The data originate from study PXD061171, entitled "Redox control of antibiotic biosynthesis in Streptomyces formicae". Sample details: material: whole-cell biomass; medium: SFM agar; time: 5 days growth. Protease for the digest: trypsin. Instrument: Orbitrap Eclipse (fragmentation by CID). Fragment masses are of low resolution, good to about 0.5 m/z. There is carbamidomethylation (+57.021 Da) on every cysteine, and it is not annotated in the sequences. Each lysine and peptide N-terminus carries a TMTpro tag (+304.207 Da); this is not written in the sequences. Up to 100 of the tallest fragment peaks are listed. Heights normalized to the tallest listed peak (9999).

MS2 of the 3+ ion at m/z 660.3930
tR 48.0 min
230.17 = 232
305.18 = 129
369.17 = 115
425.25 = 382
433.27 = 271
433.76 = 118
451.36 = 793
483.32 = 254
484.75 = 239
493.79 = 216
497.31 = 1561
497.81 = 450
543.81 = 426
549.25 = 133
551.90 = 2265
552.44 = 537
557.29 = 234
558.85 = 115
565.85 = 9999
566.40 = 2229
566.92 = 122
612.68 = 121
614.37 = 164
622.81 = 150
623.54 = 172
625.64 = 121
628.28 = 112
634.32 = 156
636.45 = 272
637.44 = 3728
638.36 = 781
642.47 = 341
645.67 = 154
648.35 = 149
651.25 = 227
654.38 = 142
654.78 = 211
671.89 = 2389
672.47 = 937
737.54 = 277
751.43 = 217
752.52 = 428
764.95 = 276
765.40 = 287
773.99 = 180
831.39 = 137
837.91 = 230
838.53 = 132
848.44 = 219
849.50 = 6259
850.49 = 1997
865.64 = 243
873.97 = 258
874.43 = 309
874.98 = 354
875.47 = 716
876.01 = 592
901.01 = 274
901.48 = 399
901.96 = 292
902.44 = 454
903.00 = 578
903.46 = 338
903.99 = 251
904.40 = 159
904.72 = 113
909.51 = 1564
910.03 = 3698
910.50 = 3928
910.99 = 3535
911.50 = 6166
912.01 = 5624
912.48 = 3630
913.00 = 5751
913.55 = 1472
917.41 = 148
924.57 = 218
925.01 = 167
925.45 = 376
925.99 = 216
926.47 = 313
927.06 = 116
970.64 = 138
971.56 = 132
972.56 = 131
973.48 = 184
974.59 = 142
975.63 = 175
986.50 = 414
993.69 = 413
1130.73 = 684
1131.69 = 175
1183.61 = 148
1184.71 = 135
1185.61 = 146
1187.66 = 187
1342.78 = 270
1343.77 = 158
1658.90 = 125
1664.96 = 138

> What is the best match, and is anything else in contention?
KQQHPDWK
Estimated probability: 0.99

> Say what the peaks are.
451.36 -> y1, 637.44 -> y2, 752.52 -> y3, 849.50 -> y4, 425.25 -> y4^2, 986.50 -> y5, 493.79 -> y5^2, 737.54 -> b1, 865.64 -> b2, 993.69 -> b3, 497.31 -> b3^2, 1130.73 -> b4, 565.85 -> b4^2, 1342.78 -> b6, 671.89 -> b6^2, 764.95 -> b7^2, 638.36 -> y2 iso1, 850.49 -> y4 iso1, 1131.69 -> b4 iso1, 1343.77 -> b6 iso1

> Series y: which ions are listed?
y1, y2, y3, y4 and y5.

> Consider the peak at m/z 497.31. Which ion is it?
m/z 497.31 is labelled b3^2, which refers to the first 3 residues (KQQ), charge 2+.